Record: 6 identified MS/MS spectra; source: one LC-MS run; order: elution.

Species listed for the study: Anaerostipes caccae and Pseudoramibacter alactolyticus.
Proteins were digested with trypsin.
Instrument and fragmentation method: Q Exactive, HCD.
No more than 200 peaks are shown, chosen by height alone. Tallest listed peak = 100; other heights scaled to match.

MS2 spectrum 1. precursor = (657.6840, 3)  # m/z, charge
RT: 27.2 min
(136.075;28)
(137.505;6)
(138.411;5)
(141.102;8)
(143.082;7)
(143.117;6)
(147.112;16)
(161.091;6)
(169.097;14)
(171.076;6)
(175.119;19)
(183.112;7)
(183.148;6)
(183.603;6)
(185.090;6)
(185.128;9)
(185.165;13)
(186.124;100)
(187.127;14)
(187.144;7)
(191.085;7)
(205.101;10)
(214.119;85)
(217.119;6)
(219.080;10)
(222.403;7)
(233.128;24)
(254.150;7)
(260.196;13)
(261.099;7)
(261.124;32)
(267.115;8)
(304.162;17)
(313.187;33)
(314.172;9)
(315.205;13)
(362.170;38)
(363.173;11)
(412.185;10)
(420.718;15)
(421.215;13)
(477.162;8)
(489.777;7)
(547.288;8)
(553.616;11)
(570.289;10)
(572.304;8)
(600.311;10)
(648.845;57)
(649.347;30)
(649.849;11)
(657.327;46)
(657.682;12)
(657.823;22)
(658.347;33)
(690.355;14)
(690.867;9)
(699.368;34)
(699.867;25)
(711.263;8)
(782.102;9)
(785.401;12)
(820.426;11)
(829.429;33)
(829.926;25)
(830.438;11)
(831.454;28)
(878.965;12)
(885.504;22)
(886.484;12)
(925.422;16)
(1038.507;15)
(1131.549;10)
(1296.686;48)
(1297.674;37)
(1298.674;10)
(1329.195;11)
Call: NVVPYTPGEQPKEDGVIK as its M+1 isotope, 0.90
PTMs: none | Monoisotopic mass: 1969.0157 Da | Explained intensity: 55% | Organism: Anaerostipes caccae
Marked peaks: 136.075 is immonium Y, 147.112 is y1, 186.124 is a2, 187.127 is a2 13C, 214.119 is b2, 233.128 is int PY-CO, 260.196 is y2, 261.124 is int PY, 313.187 is b3, 362.170 is int PYT, 363.173 is int PYT 13C, 412.185 is int PGEQ, 600.311 is y11 2+, 648.845 is y12 2+, 649.347 is y12 2+ 13C, 649.849 is y12 2+ 13C2, 690.355 is y13-H2O 2+, 690.867 is y13-NH3 2+, 699.368 is y13 2+, 699.867 is y13 2+ 13C, 820.426 is y15-H2O 2+, 829.429 is y15 2+, 829.926 is y15 2+ 13C, 878.965 is y16 2+, 885.504 is y8, 1296.686 is y12

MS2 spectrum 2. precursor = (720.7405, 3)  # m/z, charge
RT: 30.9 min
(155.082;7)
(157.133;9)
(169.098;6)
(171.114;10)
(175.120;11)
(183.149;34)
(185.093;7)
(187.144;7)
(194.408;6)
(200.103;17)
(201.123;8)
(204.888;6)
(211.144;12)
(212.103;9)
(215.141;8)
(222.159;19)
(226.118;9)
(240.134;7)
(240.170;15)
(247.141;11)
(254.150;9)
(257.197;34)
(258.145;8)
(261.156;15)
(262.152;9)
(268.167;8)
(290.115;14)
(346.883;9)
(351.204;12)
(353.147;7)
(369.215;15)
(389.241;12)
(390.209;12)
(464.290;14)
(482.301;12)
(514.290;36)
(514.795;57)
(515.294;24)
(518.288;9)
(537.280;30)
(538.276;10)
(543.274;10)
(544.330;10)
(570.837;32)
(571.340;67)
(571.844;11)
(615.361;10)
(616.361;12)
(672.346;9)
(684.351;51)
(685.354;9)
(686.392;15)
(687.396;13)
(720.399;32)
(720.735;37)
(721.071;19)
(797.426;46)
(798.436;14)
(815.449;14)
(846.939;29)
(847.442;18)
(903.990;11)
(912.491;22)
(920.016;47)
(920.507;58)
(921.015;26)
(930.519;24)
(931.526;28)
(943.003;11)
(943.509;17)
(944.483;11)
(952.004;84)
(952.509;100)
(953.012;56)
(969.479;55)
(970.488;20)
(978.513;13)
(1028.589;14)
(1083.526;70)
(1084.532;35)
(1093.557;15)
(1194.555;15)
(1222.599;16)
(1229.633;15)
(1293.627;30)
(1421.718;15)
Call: KKPIGTIKAEDLSM[Oxidation]LELEK as its M+1 isotope, 0.99
PTMs: oxidation on M14 | Monoisotopic mass: 2158.1919 Da | Explained intensity: 29% | Organism: Anaerostipes caccae
Marked peaks: 240.170 is b2-NH3, 257.197 is b2, 258.145 is y2-H2O, 268.167 is int PIG, 369.215 is int PIGT, 389.241 is y3, 482.301 is int PIGTI, 518.288 is y4, 538.276 is y9-H2O 2+, 846.939 is y15 2+, 847.442 is y15 2+ 13C, 943.003 is y17-H2O 2+, 943.509 is y17-NH3 2+, 952.004 is y17 2+, 952.509 is y17 2+ 13C, 953.012 is y17 2+ 13C2, 978.513 is y8, 1093.557 is y9, 1222.599 is y10, 1229.633 is y11-CH4SO, 1293.627 is y11, 1421.718 is y12

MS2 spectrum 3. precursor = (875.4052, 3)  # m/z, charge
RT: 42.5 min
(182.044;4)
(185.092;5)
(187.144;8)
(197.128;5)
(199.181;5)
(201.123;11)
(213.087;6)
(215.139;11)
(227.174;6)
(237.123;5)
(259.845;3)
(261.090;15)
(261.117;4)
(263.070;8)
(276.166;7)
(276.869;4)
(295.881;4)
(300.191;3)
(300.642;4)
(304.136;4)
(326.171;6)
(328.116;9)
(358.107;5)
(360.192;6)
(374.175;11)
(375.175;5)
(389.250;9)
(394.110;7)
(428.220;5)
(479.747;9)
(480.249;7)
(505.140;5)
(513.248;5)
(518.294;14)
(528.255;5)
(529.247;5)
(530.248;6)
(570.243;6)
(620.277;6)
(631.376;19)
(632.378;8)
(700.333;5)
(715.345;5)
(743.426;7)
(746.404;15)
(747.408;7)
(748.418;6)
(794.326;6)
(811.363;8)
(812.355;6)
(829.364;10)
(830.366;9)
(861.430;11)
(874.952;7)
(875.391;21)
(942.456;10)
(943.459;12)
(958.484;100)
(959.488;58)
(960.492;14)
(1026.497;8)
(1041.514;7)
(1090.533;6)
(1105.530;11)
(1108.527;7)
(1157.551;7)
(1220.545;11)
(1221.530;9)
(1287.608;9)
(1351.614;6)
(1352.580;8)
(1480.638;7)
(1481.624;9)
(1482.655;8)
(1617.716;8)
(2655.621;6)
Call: ITEADGQNITVEMDM[Oxidation]PDDIEITR as its M+2 isotope, 0.98
PTMs: oxidation on M15 | Monoisotopic mass: 2621.1837 Da | Explained intensity: 64% | Organism: Anaerostipes caccae
Marked peaks: 185.092 is int PD-CO, 187.144 is a2, 197.128 is b2-H2O, 201.123 is int TV, 213.087 is int PD, 215.139 is b2, 261.090 is int EM, 263.070 is int DM[Oxidation], 276.166 is y2, 326.171 is b3-H2O, 328.116 is int PDD, 389.250 is y3, 394.110 is int MDM[Oxidation], 479.747 is y8 2+, 480.249 is y8 2+ 13C, 518.294 is y4, 530.248 is b5, 570.243 is int PDDIE, 631.376 is y5, 632.378 is y5 13C, 746.404 is y6, 747.408 is y6 13C, 811.363 is b8-H2O, 829.364 is b8, 830.366 is b8 13C, 861.430 is y7, 942.456 is b9, 943.459 is b9 13C, 958.484 is y8, 959.488 is y8 13C, 960.492 is y8 13C2, 1041.514 is y9-CH4SO, 1105.530 is y9, 1220.545 is y10, 1480.638 is y12

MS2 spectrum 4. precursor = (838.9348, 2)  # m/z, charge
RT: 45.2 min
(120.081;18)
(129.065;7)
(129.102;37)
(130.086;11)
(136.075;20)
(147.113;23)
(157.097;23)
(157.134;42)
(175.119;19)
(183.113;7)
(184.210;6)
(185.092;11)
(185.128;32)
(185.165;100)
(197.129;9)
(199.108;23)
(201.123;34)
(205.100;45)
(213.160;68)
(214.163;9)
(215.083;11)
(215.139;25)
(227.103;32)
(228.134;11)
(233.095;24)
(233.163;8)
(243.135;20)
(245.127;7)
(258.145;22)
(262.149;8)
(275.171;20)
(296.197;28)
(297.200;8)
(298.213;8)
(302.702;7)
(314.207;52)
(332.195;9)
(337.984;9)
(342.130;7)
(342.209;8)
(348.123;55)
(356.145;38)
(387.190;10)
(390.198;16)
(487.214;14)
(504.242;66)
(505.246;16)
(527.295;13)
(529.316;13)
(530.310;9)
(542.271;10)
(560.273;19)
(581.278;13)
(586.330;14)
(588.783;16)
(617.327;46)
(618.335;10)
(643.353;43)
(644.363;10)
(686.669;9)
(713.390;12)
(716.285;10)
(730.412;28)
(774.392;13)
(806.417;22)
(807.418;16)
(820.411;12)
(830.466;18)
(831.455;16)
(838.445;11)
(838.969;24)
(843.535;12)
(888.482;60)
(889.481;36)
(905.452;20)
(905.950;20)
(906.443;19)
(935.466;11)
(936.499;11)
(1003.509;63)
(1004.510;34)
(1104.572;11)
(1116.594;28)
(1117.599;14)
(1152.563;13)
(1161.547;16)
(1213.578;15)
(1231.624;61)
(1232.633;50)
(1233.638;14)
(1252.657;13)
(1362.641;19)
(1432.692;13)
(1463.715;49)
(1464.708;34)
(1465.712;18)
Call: LVTMDLDGTLLNDQK as its M+1 isotope, 0.99
PTMs: none | Monoisotopic mass: 1674.8498 Da | Explained intensity: 62% | Organism: Anaerostipes caccae
Marked peaks: 129.102 is y1-H2O, 130.086 is y1-NH3, 147.113 is y1, 183.113 is int VT-H2O, 185.165 is a2, 197.129 is int TL-H2O, 201.123 is int VT, 205.100 is int TM-CO, 213.160 is b2, 214.163 is b2 13C, 215.083 is int TM-H2O, 215.139 is int TL, 228.134 is int LN, 233.095 is int TM, 258.145 is y2-NH3, 275.171 is y2, 296.197 is b3-H2O, 297.200 is b3-H2O 13C, 314.207 is b3, 348.123 is int TMD, 387.190 is int LDGT, 390.198 is y3, 487.214 is y4-NH3, 504.242 is y4, 505.246 is y4 13C, 542.271 is b5-H2O, 560.273 is b5, 617.327 is y5, 618.335 is y5 13C, 713.390 is y6-NH3, 730.412 is y6, 831.455 is y7, 888.482 is y8, 889.481 is y8 13C, 1003.509 is y9, 1004.510 is y9 13C, 1116.594 is y10, 1117.599 is y10 13C, 1231.624 is y11, 1232.633 is y11 13C, 1233.638 is y11 13C2, 1362.641 is y12, 1463.715 is y13, 1464.708 is y13 13C, 1465.712 is y13 13C2

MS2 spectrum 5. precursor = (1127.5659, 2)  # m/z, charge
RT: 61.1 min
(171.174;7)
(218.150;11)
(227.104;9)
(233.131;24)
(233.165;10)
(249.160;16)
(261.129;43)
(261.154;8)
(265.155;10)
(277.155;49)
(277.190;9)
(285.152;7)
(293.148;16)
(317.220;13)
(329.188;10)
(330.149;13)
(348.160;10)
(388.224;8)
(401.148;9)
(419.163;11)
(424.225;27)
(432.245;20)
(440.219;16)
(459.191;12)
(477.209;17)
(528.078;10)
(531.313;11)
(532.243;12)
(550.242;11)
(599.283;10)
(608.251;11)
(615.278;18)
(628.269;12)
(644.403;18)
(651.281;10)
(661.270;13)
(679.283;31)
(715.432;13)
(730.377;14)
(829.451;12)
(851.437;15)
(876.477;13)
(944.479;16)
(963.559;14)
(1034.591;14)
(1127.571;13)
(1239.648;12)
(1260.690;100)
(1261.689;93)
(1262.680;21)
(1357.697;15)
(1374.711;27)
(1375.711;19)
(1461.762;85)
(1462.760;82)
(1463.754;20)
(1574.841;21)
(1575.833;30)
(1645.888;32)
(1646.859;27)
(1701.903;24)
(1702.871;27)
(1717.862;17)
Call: M[Oxidation]LSEMAISNPEAFTALVDVAK as its M+1 isotope, 0.99
PTMs: oxidation on M1 | Monoisotopic mass: 2252.1069 Da | Explained intensity: 64% | Organism: Anaerostipes caccae
Marked peaks: 218.150 is y2, 227.104 is int PE, 233.131 is a2, 261.129 is b2, 317.220 is y3, 330.149 is b3-H2O, 348.160 is b3, 419.163 is int SEMA, 432.245 is y4, 459.191 is b4-H2O, 477.209 is b4, 531.313 is y5, 608.251 is b5, 644.403 is y6, 661.270 is b6-H2O, 679.283 is b6, 715.432 is y7, 944.479 is y18-H2O 2+, 963.559 is y9, 1034.591 is y10, 1260.690 is y12, 1261.689 is y12 13C, 1357.697 is y13-NH3, 1374.711 is y13, 1375.711 is y13 13C, 1461.762 is y14, 1462.760 is y14 13C, 1463.754 is y14 13C2, 1574.841 is y15, 1575.833 is y15 13C, 1645.888 is y16

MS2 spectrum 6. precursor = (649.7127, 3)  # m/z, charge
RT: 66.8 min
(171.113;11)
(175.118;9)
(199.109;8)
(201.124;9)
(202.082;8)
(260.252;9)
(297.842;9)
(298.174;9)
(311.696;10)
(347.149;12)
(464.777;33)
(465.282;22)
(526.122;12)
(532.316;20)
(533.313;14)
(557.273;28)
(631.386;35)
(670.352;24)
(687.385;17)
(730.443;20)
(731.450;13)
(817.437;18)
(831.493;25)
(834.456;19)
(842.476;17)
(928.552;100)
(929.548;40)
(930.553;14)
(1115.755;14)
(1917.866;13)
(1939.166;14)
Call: QFLQGLFLAPTVVNSALK as its M+1 isotope, 0.90
PTMs: none | Monoisotopic mass: 1945.1037 Da | Explained intensity: 76% | Organism: Anaerostipes caccae
Marked peaks: 171.113 is int GL, 199.109 is int PT, 201.124 is y4-NH3 2+, 202.082 is int NS, 464.777 is y9 2+, 465.282 is y9 2+ 13C, 532.316 is y5, 557.273 is b5-NH3, 631.386 is y6, 670.352 is b6-NH3, 687.385 is b6, 730.443 is y7, 731.450 is y7 13C, 817.437 is b7-NH3, 831.493 is y8, 834.456 is b7, 928.552 is y9, 929.548 is y9 13C, 930.553 is y9 13C2